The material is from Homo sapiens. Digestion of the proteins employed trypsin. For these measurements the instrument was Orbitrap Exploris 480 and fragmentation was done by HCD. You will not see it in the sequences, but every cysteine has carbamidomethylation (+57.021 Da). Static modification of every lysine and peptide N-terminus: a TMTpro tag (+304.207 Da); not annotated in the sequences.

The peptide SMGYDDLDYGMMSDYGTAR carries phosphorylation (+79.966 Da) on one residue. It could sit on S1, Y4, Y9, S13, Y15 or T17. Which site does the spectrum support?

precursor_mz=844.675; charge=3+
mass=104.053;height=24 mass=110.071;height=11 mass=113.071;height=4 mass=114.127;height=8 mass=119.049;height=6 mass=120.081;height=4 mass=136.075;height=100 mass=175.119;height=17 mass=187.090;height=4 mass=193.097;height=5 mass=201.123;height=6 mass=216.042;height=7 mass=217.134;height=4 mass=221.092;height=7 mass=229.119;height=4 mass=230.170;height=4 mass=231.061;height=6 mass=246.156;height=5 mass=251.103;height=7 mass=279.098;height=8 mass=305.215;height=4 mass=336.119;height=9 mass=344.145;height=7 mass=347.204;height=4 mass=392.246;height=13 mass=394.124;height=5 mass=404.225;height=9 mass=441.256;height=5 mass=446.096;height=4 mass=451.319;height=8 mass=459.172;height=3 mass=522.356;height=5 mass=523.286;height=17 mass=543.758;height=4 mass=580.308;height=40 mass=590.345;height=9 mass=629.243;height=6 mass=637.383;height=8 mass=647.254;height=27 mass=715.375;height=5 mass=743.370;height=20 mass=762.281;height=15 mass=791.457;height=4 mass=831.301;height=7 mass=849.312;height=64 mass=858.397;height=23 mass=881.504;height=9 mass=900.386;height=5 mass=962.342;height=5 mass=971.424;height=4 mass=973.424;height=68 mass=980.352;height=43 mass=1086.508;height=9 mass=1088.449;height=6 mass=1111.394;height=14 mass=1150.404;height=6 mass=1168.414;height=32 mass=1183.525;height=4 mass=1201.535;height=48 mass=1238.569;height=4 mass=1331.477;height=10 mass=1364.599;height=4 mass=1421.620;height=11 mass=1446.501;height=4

Localized to Y15: SMGYDDLDYGMMSDY(+79.97)GTAR. ion(s): y5 at 647.254 and y6 at 762.281 | fits: Y15 | does not fit: S13. Looking at y3 at 347.204 and y4 at 404.225, the match is with Y15, not with T17. Placement on Y15 fits y7 at 849.312, y8 at 980.352 and y10 at 1168.414; placement on Y9 does not.

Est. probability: 99%
Annotated peaks:
Imm-Y: 136.08
b6: 973.42
y7: 849.31
b8: 1201.54
y8: 980.35
b3: 580.31
y10: 1168.41
y5: 647.25
Imm-M: 104.05
b5: 858.40
b4: 743.37
y1: 175.12
b2: 523.29
y6: 762.28
y9: 1111.39
b1: 392.25
b10: 1421.62
y11: 1331.48
y4: 404.23
internal GYD: 336.12
b7: 1086.51
internal YD: 279.10
internal YD-CO: 251.10
internal DDL: 344.15
Imm-Y(ph): 216.04
internal GY: 221.09
y7-H2O: 831.30
internal DL-CO: 201.12
y10-H2O: 1150.40
y5-H2O: 629.24
internal DD: 231.06
y2: 246.16
a4: 715.38
internal GY-CO: 193.10
y8-H2O: 962.34
internal YDD: 394.12
internal DL: 229.12
y12: 1446.50
b9: 1364.60
b8-H2O: 1183.53
tag ion: 305.22
y3: 347.20
internal SDY(+79.97): 446.10
internal DDLD: 459.17